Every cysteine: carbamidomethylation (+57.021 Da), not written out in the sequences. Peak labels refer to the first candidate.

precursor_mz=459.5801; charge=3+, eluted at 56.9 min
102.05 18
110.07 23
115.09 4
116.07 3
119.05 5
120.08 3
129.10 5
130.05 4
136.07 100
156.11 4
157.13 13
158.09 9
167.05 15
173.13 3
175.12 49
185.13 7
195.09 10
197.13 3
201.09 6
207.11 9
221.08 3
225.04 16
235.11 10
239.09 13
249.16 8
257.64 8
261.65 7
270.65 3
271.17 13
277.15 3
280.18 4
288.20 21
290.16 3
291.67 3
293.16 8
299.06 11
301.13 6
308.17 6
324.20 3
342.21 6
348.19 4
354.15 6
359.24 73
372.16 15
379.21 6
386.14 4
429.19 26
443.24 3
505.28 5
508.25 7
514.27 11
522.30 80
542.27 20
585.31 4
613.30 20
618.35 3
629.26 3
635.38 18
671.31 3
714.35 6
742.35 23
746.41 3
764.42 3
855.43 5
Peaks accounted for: y1 +R 175.12, y2 +I 288.20, y3 +A 359.24, y4 +Y 522.30, y4++ 261.65, y5 +L 635.38, y6 +E 764.42, b2 +AY 235.11, b3 +H 372.16, b4 +G 429.19, b5 +I 542.27, b6 +A 613.30, b7 +E 742.35, b8 +L 855.43, y1-NH3 158.09, y2-NH3 271.17, y3-NH3 342.21, y4-NH3 505.28, y5-NH3 618.35, y6-H2O 746.41, b3-H2O 354.15, a2 207.11, a5 514.27, a6 585.31, a7 714.35, IA-CO internal 157.13, IA internal 185.13, HG internal 195.09, AE internal 201.09, LY-CO internal 249.16, LY internal 277.15, YH internal 301.13, HGI internal 308.17, LYA internal 348.19, HGIA internal 379.21, imm. E 102.05, imm. H 110.07, imm. Y 136.07
Possible sequences: {"AYHGIAELYAIR": "very strong"}
Cleavages seen: 10 of 11 | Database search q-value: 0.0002 | Order not fixed by the main ion series: A1-Y2

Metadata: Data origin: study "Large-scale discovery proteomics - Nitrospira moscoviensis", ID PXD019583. Organism: Nitrospira moscoviensis. The sample: run type: fraction series; strain: M-1; genome: NZ_CP011801.1; material: cells; medium: NOB mineral salts medium with nitrite; setting: membrane bioreactor, steady state; extract: soluble protein fraction, high pH reversed-phase fractionated; fraction: high pH fraction 5. Enzymatic digestion was performed using trypsin. The instrument was Q Exactive.